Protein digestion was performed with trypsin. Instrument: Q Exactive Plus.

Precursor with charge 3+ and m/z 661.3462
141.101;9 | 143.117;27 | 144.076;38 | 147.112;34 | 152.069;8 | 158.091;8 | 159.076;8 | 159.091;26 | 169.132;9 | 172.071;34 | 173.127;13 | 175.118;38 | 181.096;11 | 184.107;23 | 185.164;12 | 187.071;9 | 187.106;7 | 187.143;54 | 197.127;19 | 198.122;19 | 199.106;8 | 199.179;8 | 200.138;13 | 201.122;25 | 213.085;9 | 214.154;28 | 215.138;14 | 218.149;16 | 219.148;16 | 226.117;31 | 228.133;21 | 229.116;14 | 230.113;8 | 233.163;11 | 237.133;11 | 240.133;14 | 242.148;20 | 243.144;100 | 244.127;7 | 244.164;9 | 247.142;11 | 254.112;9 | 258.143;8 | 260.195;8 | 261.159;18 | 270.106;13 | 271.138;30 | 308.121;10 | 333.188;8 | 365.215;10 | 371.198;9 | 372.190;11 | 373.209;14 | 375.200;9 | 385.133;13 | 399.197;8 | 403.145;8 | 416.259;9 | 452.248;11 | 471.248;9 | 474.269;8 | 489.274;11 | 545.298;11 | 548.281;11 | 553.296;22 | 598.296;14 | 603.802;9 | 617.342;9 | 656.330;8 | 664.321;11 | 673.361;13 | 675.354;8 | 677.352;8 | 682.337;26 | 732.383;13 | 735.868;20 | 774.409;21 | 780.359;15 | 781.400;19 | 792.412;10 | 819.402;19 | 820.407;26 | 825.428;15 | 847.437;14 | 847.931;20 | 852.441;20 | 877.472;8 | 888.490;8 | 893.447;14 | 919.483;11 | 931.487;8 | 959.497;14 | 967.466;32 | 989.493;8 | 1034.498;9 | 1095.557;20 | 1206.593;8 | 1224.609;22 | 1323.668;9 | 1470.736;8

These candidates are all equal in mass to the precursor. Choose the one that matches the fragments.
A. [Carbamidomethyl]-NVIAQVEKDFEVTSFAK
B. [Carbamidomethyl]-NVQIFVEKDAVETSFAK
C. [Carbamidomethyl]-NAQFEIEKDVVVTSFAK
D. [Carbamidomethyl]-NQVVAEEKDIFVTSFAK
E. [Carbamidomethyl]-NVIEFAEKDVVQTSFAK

B
Series b and y, matched ions: 8 for A, 19 for B, 6 for C, 8 for D and 7 for E.

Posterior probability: 90%
Identified fragments:
243.14 a2
144.08 a1
147.11 y1
172.07 b1
967.47 y9
271.14 b2
682.34 y6
201.12 y2-NH3
553.30 y5
1224.61 y11
1095.56 y10
735.87 y13^2
847.93 y15-NH3^2
852.44 y8
781.40 y7
218.15 y2
847.44 y15-H2O^2
200.14 y2-H2O
548.28 y10^2
664.32 y6-H2O
452.25 y4
792.41 y14^2
365.22 y3
371.20 a3
1323.67 y12
603.80 y11-H2O^2
254.11 b2-NH3
399.20 b3
1206.59 y11-H2O
1470.74 y13